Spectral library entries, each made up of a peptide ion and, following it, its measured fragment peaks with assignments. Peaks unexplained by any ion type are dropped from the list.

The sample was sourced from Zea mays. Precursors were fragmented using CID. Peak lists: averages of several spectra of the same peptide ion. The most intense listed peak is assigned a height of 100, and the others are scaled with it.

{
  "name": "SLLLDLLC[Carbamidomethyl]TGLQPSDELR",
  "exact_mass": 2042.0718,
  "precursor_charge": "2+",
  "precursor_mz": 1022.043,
  "masses": [314.2029, 427.2847, 524.2973, 542.3016, 619.2956, 637.3838, 655.3969, 716.3456, 740.4840, 750.4613, 768.4787, 844.4036, 957.4963, 1013.5271, 1014.5126, 1029.5574, 1115.5599, 1116.5455, 1199.6407, 1200.6495, 1275.5802],
  "heights": [7, 13, 7, 18, 6, 14, 36, 100, 7, 11, 23, 32, 8, 10, 32, 10, 15, 13, 7, 7, 22],
  "ion": ["b3+", "b4+", "b5-H2O+", "b5+", "y5+", "b6-H2O+", "b6+", "y6+", "a7+", "b7-H2O+", "b7+", "y7+", "y8+", "p-NH3++", "y9+", "b9+", "y10+", "y10+ isotope", "b11+", "b11+ isotope", "y11+"]
}
Certainty: 0.99

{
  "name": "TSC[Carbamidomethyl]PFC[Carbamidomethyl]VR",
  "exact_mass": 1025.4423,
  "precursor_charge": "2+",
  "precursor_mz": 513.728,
  "masses": [274.1816, 331.1005, 339.6666, 349.1111, 417.1849, 419.6817, 434.2101, 504.2193, 564.2513, 581.2771, 661.3022, 678.3290, 821.3294, 838.3576, 907.3790, 925.3885],
  "heights": [1, 4, 5, 1, 2, 5, 7, 1, 1, 15, 5, 100, 2, 22, 1, 5],
  "ion": ["y2+", "b3-H2O+", "y5++", "b3+", "y3-NH3+", "y6++", "y3+", "internal-PFC[Carbamidomethyl]V", "y4-NH3+", "y4+", "y5-NH3+", "y5+", "y6-NH3+", "y6+", "y7-H2O+", "y7+"]
}
Certainty: 0.99

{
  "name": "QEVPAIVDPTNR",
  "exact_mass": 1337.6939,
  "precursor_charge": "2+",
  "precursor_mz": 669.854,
  "masses": [230.1097, 258.1027, 339.1586, 357.1720, 437.1986, 487.2550, 491.7604, 497.2718, 525.2577, 541.2965, 602.2828, 638.3409, 660.8377, 701.3466, 814.4325, 834.4279, 852.4251, 885.4679, 982.5183, 1081.5891],
  "heights": [7, 15, 16, 24, 2, 34, 31, 3, 3, 12, 16, 5, 37, 27, 17, 4, 3, 14, 100, 9],
  "ion": ["a2+", "b2+", "b3-H2O+", "b3+", "b4-NH3+", "y4+", "y9++", "a5+", "b5+", "y10++", "y5+", "b6+", "p-H2O++", "y6+", "y7+", "b8-H2O+", "b8+", "y8+", "y9+", "y10+"]
}
Certainty: 0.99

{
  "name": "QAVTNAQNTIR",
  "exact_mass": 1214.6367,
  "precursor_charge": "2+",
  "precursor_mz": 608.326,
  "masses": [282.1394, 299.1655, 382.2017, 383.1847, 389.2442, 459.2363, 486.2602, 497.2276, 503.2858, 568.2639, 599.3110, 614.3167, 631.3424, 685.3501, 702.3782, 799.3941, 816.4201, 827.3883, 899.4540, 900.4410, 917.4662, 928.4398, 999.5096, 1016.5340, 1087.5679],
  "heights": [6, 11, 4, 10, 8, 6, 5, 6, 24, 12, 91, 8, 38, 6, 59, 10, 65, 6, 4, 15, 100, 7, 5, 53, 13],
  "ion": ["b3-NH3+", "b3+", "b4-H2O+", "b4-NH3+", "y3+", "y8++", "y4-NH3+", "b5-NH3+", "y4+", "b6-NH3+", "p-H2O++", "y5-NH3+", "y5+", "y6-NH3+", "y6+", "y7-NH3+", "y7+", "b8+", "y8-H2O+", "y8-NH3+", "y8+", "b9+", "y9-NH3+", "y9+", "y10+"]
}
Certainty: 0.99